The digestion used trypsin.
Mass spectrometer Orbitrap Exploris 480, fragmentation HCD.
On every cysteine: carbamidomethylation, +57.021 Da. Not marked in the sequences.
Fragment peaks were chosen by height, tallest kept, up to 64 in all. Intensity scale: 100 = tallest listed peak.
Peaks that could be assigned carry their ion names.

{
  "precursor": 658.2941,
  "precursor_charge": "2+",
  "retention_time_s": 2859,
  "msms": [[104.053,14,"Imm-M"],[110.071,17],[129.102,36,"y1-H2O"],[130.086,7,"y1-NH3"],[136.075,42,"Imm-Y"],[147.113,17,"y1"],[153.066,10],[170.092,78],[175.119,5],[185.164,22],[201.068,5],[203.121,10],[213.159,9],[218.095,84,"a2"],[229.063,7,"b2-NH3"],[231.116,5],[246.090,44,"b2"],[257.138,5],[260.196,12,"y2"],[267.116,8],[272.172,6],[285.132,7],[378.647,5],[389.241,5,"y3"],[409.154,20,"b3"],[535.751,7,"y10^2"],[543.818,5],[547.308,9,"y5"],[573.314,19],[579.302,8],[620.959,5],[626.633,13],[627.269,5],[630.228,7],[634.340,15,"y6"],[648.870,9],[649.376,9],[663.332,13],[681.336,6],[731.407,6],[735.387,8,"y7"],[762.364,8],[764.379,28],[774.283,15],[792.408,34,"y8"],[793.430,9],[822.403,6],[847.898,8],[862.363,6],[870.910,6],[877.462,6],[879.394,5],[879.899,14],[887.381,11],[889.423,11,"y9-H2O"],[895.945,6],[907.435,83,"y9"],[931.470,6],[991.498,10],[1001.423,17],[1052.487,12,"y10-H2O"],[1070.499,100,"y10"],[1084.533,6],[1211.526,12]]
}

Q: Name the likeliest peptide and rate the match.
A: NMYN[Deamidated]GTSGTELK [almost certain]

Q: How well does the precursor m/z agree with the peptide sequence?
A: We calculate m/z 658.2954, so the error is -1.9 ppm.

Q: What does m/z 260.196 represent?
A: m/z 260.196 represents y2, namely the last 2 residues (LK), charge 1+.

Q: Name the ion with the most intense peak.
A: It is y10 at m/z 1070.499: the last 10 residues (YNGTSGTELK), charge 1+.

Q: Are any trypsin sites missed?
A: There are none.